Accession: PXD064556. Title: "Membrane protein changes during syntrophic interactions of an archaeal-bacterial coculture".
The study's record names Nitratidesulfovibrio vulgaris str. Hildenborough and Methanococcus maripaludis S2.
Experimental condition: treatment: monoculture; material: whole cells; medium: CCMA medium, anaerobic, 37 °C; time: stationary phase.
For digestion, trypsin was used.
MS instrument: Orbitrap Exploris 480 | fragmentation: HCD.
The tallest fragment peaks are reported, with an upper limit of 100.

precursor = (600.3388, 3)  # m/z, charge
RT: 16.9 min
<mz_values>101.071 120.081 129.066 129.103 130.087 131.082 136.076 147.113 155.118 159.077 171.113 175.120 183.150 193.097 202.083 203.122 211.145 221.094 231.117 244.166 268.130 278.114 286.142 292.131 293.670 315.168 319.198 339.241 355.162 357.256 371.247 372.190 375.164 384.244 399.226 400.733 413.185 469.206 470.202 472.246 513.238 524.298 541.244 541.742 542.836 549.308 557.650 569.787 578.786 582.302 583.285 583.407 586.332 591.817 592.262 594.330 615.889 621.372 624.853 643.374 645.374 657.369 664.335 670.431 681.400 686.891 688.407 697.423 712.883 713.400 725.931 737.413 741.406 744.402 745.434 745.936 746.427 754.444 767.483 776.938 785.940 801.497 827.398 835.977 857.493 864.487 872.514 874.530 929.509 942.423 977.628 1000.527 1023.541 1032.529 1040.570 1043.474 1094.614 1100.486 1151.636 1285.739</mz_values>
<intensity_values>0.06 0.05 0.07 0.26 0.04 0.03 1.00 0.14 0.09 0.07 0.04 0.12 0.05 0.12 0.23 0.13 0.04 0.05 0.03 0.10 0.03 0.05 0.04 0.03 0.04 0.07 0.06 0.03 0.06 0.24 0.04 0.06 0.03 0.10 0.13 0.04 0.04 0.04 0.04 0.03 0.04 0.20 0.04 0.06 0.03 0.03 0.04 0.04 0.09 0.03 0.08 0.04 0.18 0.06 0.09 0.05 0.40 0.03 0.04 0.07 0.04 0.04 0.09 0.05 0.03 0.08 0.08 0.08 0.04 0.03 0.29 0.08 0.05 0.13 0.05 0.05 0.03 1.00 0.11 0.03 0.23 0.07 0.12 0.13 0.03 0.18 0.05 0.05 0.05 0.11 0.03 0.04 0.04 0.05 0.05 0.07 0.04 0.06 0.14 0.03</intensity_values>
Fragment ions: y1 +K (147.113) | y3 +PI (357.256) | y7 (670.431) | y8 +P (767.483) | y8^2 (384.244) | y10 +PL (977.628) | y12^2 +PR (615.889) | y13^2 +Y (697.423) | y14^2 +G (725.931) | y15^2 +G (754.444) | y16^2 +Y (835.977) | y16^3 (557.650) | y17^2 +G (864.487) | b2 +AG (129.066) | b3 +Y (292.131) | b10 (1032.529) | y1-H2O (129.103) | y1-NH3 (130.087) | y3-H2O (339.241) | y15-NH3^2 (745.936) | b15-H2O^2 (712.883) | a2 (101.071) | precursor-H2O^3 (594.330) | PL-CO internal (183.150) | GY-CO internal (193.097) | PL internal (211.145) | GY internal (221.094) | GYG internal (278.114) | imm. Y (136.076)
Peptide matches: {"AGYGGYPRPLPGGAKPIK": 0.99}
Chemical formula: C84H131N23O21; Theoretical neutral mass: 1797.9890 Da; Precursor mass error: +3.1 ppm; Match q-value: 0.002; Neutral mass: 1797.995 Da